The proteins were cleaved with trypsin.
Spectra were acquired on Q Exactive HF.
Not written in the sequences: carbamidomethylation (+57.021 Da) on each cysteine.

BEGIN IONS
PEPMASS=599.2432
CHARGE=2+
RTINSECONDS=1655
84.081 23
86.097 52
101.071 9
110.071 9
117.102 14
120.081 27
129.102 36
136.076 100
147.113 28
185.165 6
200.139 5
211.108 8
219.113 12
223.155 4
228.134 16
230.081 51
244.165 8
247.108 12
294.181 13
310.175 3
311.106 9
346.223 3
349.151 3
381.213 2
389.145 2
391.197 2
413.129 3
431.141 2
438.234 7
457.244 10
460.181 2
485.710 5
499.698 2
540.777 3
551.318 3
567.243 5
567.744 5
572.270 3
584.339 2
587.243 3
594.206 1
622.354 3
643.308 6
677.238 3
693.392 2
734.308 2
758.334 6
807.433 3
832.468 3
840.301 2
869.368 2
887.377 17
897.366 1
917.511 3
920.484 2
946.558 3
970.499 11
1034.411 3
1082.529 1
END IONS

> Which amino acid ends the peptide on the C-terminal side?
Residue: lysine (K).

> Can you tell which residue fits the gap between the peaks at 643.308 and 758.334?
The gap amounts to 115.026; the matching residue is aspartate (D) at residue mass 115.027.

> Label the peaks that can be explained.
147.11 → y(1) +K
294.18 → y(2) +F
457.24 → y(3) +Y
572.27 → y(4) +D
643.31 → y(5) +A
758.33 → y(6) +D
887.38 → y(7) +E
1034.41 → y(8) +M[Oxidation]
311.11 → b(2) +YM[Oxidation]
129.10 → y(1)-H2O
869.37 → y(7)-H2O
247.11 → b(2)-CH4SO
677.24 → b(6)-CH4SO
840.30 → b(7)-CH4SO
567.24 → precursor-CH4SO²⁺
431.14 → int(EDAD)
84.08 → immonium K-NH3
120.08 → immonium F
136.08 → immonium Y
567.74 → precursor-CH4SO²⁺ M+1

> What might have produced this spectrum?
YM[Oxidation]EDADYFK
How sure: high

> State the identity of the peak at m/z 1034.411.
m/z 1034.411, ion y(8), the last 8 residues (MEDADYFK), charge 1+.

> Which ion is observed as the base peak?
m/z 136.076 is due to immonium Y, that is, the immonium ion of tyrosine.

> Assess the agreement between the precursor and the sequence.
The calculated m/z comes out at 599.2421, for an error of +1.9 ppm.

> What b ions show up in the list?
b2.